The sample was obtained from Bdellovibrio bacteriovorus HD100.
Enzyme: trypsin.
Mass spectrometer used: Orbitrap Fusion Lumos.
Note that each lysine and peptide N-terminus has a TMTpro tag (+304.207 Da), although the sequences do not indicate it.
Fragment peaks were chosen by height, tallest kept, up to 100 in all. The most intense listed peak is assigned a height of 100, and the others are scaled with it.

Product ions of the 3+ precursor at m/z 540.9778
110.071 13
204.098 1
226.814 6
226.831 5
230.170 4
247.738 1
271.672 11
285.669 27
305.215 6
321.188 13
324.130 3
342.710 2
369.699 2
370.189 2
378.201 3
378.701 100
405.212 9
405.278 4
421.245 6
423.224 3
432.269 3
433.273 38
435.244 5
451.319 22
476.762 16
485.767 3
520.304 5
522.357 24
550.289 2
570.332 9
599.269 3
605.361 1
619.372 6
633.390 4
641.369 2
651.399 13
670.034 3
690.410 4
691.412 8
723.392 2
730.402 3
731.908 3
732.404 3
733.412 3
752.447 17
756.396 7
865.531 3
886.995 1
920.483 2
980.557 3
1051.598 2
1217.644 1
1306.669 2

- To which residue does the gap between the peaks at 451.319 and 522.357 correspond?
  The gap equals 71.038 and corresponds to alanine (A), which has a residue mass of 71.037.

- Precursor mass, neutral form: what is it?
  1619.912 Da, i.e. (m/z − 1.00728) × 3.

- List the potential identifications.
  QHADLTEAK, probability 99%

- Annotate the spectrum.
  378.701 = b4^2 | 433.273 = b1 | 285.669 = b2^2 | 522.357 = y2 | 451.319 = y1 | 752.447 = y4 | 476.762 = b6-H2O^2 | 110.071 = immonium H | 321.188 = b3^2 | 651.399 = y3 | 570.332 = b2 | 756.396 = b4 | 305.215 = intact tag | 435.244 = b5^2 | 633.390 = y3-H2O | 405.278 = a1 | 485.767 = b6^2 | 324.130 = int HAD | 980.557 = y6 | 865.531 = y5 | 550.289 = b7^2 | 641.369 = b3 | 1051.598 = y7 | 369.699 = b4-H2O^2 | 370.189 = b4-NH3^2

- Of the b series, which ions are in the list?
  b1, b2, b3, b4, b5, b6 and b7.